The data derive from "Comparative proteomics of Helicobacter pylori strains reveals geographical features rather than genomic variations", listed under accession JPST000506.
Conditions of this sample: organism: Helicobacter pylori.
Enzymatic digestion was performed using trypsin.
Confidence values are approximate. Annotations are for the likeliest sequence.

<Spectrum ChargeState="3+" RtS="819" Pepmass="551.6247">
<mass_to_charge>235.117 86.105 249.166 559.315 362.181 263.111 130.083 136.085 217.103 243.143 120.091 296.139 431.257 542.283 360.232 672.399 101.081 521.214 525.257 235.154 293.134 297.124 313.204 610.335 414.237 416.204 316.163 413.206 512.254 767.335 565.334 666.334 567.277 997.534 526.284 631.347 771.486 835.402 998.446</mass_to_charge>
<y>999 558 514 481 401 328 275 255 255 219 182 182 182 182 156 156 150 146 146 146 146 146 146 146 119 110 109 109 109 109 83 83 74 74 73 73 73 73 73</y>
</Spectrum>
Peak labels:
360.232: y3
431.257: y4
559.315: y5
672.399: y6
771.486: y7
263.111: b2
362.181: b3
525.257: b4
767.335: b6
130.083: y1-NH3
414.237: y4-NH3
542.283: y5-NH3
997.534: y9-H2O
235.117: a2
Proposed sequence: DFVYIEDVIQANVK [firm, 99%]
PTMs: none | Calculated mass: 1651.8457 Da | Intensity explained: 47% | Backbone bonds with an ion: 9 of 13 | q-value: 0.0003 | Precursor neutral mass: 1651.852 Da